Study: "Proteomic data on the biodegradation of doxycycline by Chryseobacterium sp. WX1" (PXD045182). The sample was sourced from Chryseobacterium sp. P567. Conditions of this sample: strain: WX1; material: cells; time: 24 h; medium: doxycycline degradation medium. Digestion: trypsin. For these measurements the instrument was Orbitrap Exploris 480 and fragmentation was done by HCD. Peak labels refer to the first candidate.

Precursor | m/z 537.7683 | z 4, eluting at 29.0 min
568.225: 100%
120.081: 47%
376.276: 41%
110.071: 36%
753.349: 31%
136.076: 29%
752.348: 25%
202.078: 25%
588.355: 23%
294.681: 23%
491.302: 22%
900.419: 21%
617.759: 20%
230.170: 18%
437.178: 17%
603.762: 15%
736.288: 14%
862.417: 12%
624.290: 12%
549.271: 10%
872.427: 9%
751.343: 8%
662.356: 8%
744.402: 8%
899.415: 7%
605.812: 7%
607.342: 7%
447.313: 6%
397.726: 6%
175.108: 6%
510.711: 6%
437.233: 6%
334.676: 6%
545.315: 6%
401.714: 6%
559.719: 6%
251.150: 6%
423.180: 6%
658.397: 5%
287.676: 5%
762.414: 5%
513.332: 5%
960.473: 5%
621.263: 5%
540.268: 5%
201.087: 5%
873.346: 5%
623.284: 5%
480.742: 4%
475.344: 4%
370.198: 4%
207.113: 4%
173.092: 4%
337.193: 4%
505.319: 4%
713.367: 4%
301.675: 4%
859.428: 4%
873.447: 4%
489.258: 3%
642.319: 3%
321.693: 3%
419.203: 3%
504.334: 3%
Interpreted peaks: 568.225 b9 2+; 120.081 imm(F); 376.276 y1; 110.071 imm(H); 588.355 y3; 294.681 y3 2+; 491.302 y2; 617.759 b10 2+; 230.170 intact tag; 437.178 b7 2+; 736.288 b6; 510.711 b8 2+; 621.263 b5; 873.346 b7; 419.203 b3
Candidate peptides: {"RFDSDDHFDVIVNPDK[TMT6plex]": "near certain, 99%"}
PTMs: a TMT 6/10/11-plex tag on K16 | Cleavages seen: 10 of 15 | Neutral mass: 2147.044 Da | Order not shown by the fragments: R1-D3, S4-D5, I11-N13